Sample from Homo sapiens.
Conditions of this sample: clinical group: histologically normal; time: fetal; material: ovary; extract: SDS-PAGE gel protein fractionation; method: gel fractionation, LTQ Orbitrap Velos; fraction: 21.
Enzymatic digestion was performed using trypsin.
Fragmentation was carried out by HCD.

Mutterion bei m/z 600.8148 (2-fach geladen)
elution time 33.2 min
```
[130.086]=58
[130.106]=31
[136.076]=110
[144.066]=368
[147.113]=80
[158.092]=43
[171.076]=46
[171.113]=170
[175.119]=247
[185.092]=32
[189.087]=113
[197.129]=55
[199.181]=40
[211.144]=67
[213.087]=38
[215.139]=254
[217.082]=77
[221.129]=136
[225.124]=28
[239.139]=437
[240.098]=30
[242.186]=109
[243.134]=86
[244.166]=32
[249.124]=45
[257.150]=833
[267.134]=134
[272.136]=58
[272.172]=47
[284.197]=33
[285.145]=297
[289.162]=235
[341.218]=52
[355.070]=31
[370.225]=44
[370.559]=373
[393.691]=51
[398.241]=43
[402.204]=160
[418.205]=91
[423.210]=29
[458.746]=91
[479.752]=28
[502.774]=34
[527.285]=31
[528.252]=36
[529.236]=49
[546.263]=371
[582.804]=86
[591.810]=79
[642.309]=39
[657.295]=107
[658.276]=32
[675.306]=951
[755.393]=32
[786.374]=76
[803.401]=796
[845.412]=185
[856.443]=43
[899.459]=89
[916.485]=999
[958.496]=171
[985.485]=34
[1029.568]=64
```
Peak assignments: y1 = 175.119, y2 = 289.162, y3 = 418.205, y4 = 546.263, y5 = 675.306, y6 = 803.401, y6++ = 402.204, y7 = 916.485, y7++ = 458.746, y8 = 1029.568, b2 = 285.145, y1-NH3 = 158.092, y2-NH3 = 272.136, y4-H2O = 528.252, y4-NH3 = 529.236, y5-H2O = 657.295, y5-NH3 = 658.276, y6-NH3 = 786.374, y6-NH3++ = 393.691, y7-NH3 = 899.459, b2-H2O = 267.134, a1 = 144.066, a2 = 257.150, precursor-H2O++ = 591.810, internal-LK = 242.186
Candidate peptides:
1. [Acetyl]-EILKEQENR - 99%
Modified residues: acetylation on the N-terminus
Elemental formula: C50H85N15O19
Mass error: +0.4 ppm
Explained intensity: 66%
Cleavages seen: 8 of 8
Species: Homo sapiens
Order taken from the database: none